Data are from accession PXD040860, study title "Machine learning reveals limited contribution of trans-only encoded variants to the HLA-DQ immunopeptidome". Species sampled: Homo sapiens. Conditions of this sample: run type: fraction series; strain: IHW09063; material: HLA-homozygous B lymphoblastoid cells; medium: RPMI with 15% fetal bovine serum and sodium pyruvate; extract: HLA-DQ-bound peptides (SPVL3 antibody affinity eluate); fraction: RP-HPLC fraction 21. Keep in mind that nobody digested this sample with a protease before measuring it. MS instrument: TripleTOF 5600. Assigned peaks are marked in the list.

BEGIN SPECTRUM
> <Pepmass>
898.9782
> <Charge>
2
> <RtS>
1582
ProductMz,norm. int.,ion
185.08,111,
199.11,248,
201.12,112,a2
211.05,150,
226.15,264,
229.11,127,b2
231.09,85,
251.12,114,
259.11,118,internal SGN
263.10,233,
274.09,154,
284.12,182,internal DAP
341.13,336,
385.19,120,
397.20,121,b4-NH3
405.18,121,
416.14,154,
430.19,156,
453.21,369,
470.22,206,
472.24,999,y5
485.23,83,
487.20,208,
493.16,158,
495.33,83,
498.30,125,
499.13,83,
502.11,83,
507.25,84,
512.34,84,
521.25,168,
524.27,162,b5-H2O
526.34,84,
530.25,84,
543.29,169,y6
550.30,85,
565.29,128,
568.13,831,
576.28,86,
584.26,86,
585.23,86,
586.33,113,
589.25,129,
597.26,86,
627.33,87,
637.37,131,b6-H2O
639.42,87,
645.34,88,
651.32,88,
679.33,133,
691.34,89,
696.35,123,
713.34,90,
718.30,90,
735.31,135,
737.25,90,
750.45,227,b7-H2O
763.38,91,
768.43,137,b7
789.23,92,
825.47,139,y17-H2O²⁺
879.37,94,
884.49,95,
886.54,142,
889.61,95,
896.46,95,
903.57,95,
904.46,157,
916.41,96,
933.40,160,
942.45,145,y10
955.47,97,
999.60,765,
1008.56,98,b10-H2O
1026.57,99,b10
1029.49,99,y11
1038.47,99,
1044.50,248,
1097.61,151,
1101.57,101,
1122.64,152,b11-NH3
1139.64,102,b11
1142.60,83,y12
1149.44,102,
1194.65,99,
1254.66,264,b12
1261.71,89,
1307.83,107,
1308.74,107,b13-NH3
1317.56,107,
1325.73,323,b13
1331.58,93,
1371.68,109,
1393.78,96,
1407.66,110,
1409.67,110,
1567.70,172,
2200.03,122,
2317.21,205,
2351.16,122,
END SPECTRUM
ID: EVGKQLISGNLDAPEGGL - probable
PTMs: none | Monoisotopic mass: 1795.9316 Da | Precursor error: +5.7 ppm | Intensity explained: 27% | Backbone bonds with an ion: 8 of 17 | Organism: Homo sapiens | Residues the ladder does not order: E1-V2, G3-L6, G9-N10, P14-L18